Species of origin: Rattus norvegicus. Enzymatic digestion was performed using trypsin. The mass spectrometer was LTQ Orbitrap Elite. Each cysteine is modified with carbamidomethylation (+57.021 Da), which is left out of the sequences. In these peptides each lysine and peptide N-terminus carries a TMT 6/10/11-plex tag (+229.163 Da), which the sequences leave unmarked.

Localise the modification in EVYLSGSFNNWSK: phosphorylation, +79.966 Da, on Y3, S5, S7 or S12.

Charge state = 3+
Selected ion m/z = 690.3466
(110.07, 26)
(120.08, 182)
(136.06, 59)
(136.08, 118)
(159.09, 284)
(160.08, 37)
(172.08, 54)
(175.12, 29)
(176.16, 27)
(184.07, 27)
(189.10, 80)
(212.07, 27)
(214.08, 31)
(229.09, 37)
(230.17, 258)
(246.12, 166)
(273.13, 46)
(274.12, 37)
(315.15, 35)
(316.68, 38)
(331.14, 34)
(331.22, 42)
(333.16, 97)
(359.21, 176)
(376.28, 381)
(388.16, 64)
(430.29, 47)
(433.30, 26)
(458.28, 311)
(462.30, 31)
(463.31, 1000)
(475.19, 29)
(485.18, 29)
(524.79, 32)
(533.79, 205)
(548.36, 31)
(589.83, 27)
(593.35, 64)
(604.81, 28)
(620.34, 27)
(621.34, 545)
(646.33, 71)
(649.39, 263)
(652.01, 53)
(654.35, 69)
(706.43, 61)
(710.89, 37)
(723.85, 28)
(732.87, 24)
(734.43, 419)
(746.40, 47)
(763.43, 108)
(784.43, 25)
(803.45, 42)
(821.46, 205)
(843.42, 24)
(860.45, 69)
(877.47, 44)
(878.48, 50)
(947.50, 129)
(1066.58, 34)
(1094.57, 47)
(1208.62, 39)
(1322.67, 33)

EVYLSGS(ph)FNNWSK, modified at S7. For b(5) at 821.46 and b(6) at 878.48, S7 gives a match and placement on S5 gives none. b(3) at 621.34, b(4) at 734.43 and b(5) at 821.46 can be matched with the modification on S7, but not with it on Y3. Localization to S7 is in line with y(2) at 463.31, y(3) at 649.39 and y(4) at 763.43; localization to S12 is not.

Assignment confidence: very high
Ion assignments: 120.08 is immonium F | 136.08 is immonium Y | 159.09 is immonium W | 229.09 is internal-NN | 230.17 is whole tag | 246.12 is internal-WS-CO | 274.12 is internal-WS | 316.68 is y(3)-NH3++ | 331.22 is a(1) | 359.21 is b(1) | 376.28 is y(1) | 388.16 is internal-NWS | 430.29 is a(2) | 458.28 is b(2) | 463.31 is y(2) | 593.35 is a(3) | 621.34 is b(3) | 649.39 is y(3) | 706.43 is a(4) | 734.43 is b(4) | 746.40 is y(4)-NH3 | 763.43 is y(4) | 803.45 is b(5)-H2O | 821.46 is b(5) | 860.45 is y(5)-NH3 | 877.47 is y(5) | 878.48 is b(6) | 947.50 is b(7)-H3PO4 | 1094.57 is b(8)-H3PO4 | 1208.62 is b(9)-H3PO4 | 1322.67 is b(10)-H3PO4